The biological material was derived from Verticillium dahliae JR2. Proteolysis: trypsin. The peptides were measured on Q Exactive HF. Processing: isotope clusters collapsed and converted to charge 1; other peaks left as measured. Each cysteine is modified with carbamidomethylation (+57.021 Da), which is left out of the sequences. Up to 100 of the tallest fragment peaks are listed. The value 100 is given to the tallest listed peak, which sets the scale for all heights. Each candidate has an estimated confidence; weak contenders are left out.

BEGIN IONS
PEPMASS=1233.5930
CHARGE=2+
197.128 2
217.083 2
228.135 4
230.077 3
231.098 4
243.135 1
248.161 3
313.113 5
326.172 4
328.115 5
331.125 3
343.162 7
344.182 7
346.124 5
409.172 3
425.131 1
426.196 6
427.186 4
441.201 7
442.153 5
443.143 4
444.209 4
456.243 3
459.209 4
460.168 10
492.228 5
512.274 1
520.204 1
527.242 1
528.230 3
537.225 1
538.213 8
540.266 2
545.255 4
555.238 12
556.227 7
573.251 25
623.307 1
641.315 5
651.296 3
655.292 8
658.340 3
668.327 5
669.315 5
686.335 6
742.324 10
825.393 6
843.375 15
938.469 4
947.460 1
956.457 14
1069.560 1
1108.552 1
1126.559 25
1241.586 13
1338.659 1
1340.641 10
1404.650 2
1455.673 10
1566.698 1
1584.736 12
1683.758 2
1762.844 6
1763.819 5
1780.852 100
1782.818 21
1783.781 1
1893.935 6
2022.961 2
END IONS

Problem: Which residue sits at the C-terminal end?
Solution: Lysine (K).

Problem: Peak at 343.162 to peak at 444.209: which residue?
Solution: Here the gap is 101.047, a match for threonine (T) with its residue mass of 101.048.

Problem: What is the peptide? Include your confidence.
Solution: LNDTEIPVEDVDGLLTSYDETK [99%]

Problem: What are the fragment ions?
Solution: 197.128 [internal-PV], 217.083 [internal-DT], 228.135 [b2], 230.077 [internal-ND], 231.098 [internal-TE], 243.135 [internal-EI], 248.161 [y2], 313.113 [internal-NDT-H2O], 326.172 [internal-PVE], 328.115 [internal-DTE-H2O], 331.125 [internal-NDT], 343.162 [b3], 344.182 [internal-TEI], 346.124 [internal-DTE], 426.196 [b4-H2O], 427.186 [b4-NH3], 441.201 [internal-PVED], 444.209 [b4], 459.209 [internal-DTEI], 460.168 [internal-NDTE], 492.228 [y4], 540.266 [internal-PVEDV], 545.255 [a5], 555.238 [b5-H2O], 556.227 [b5-NH3], 573.251 [b5], 655.292 [y5], 658.340 [a6], 668.327 [b6-H2O], 669.315 [b6-NH3], 686.335 [b6], 742.324 [y6], 843.375 [y7], 938.469 [y17-H2O(2+)], 947.460 [y17(2+)], 956.457 [y8], 1108.552 [y10-H2O], 1126.559 [y10], 1241.586 [y11], 1340.641 [b12], 1455.673 [y13], 1566.698 [y14-H2O], 1584.736 [y14], 1762.844 [y16-H2O], 1763.819 [y16-NH3], 1780.852 [y16], 1893.935 [y17], 2022.961 [y18]